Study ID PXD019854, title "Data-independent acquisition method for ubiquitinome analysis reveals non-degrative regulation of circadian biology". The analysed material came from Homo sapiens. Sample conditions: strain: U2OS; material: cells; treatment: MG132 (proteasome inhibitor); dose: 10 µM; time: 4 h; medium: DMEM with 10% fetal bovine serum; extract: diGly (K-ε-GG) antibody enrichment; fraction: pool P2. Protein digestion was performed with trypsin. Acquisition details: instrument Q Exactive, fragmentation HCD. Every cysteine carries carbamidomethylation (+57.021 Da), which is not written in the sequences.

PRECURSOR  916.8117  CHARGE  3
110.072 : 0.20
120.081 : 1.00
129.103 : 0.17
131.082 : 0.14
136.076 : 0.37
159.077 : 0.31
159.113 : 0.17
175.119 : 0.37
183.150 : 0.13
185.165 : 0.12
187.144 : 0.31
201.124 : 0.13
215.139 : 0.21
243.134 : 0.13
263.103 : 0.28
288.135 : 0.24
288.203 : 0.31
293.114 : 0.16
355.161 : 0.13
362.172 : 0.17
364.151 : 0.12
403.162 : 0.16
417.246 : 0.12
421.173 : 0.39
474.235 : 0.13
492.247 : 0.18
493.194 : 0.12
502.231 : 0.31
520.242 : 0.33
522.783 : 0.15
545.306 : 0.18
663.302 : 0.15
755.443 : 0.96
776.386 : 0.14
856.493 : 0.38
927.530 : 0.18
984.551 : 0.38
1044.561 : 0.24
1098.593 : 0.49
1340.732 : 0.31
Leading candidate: GTFDVIGLYEEAIK(gg)NGATPIQELR
Confidence in the match: high
Molecular formula: C122H194N32O40; Monoisotopic mass: 2747.4130 Da; Mass error: +0.1 ppm; Share of listed intensity explained: 79%; Bonds covered: 13 of 23; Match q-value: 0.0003; From protein: Cytoskeleton-associated protein 2-like (CKAP2L, Q8IYA6); Organism: Homo sapiens; Measured neutral mass: 2747.413 Da; Residues the ladder does not order: G1-T2, F3-D4, I6-I13, P19-I20
Peak identities:
m/z 120.081: immonium F
m/z 131.082: a2
m/z 136.076: immonium Y
m/z 159.077: b2
m/z 175.119: y1
m/z 215.139: int. EL-CO
m/z 243.134: int. EL
m/z 263.103: int. FD
m/z 288.135: b3-H2O
m/z 288.203: y2
m/z 293.114: int. YE
m/z 362.172: int. FDV
m/z 364.151: int. TFD
m/z 403.162: b4-H2O
m/z 417.246: y3
m/z 421.173: b4
m/z 492.247: a5
m/z 493.194: int. YEEA
m/z 502.231: b5-H2O
m/z 520.242: b5
m/z 545.306: y4
m/z 755.443: y6
m/z 856.493: y7
m/z 927.530: y8
m/z 984.551: y9
m/z 1098.593: y10
m/z 1340.732: y11